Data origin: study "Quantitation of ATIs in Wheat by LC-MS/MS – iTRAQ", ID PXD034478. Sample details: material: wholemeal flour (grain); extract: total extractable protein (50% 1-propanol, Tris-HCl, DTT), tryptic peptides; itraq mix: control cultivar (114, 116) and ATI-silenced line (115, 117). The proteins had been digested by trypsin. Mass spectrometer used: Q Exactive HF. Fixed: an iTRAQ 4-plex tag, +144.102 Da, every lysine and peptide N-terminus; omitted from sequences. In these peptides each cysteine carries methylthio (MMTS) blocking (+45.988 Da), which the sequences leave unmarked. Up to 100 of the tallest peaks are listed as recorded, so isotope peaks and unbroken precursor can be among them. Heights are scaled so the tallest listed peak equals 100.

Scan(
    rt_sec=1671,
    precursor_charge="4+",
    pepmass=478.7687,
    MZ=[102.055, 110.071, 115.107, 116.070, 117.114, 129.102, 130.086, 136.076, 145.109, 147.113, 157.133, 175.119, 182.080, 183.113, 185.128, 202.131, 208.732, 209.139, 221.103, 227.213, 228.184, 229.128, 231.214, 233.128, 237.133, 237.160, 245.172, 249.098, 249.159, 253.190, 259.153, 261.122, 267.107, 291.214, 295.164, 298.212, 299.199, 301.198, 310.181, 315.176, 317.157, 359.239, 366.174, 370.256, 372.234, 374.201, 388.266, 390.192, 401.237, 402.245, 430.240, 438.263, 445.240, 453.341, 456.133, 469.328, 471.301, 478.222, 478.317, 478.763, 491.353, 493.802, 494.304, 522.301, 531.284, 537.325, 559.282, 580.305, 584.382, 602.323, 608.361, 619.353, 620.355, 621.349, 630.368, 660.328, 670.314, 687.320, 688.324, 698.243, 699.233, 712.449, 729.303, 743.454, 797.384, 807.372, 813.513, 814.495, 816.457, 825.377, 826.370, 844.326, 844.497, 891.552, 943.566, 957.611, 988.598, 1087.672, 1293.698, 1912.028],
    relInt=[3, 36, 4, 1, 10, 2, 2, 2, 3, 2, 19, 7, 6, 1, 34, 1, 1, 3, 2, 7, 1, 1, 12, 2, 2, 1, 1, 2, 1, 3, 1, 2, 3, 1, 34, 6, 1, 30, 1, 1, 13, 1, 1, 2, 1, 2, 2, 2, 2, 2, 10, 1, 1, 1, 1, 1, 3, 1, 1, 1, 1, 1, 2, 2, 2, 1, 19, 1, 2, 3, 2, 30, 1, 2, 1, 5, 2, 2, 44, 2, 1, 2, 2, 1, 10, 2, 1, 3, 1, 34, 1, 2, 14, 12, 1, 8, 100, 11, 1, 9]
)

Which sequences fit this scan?
GDLEEHVPKPYLAR
Match probability: 99%

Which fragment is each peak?
102.055 Imm-E
110.071 Imm-H
115.107 reporter ion
117.114 reporter ion
136.076 Imm-Y
145.109 cleaved tag
157.133 internal LA-CO
175.119 y1
185.128 internal LA
202.131 b1
209.139 internal HV-CO
229.128 y2-NH3
233.128 internal PY-CO
237.133 internal HV
249.098 internal EH-H2O
261.122 internal PY
267.107 internal EH
310.181 y5++
317.157 b2
359.239 y3
366.174 internal EHV
370.256 internal PK
402.245 a3
430.240 b3
445.240 internal PYLA
522.301 y4
531.284 a4
559.282 b4
602.323 y5-NH3
619.353 y5
620.355 y5 isotope
630.368 internal PKPY
660.328 a5
670.314 b5-H2O
688.324 b5
743.454 internal PKPYL
797.384 a6
807.372 b6-H2O
814.495 internal PKPYLA
825.377 b6
891.552 y6
988.598 y7
1087.672 y8
1293.698 b9

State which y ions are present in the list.
y1, y3, y4, y5, y6, y7 and y8.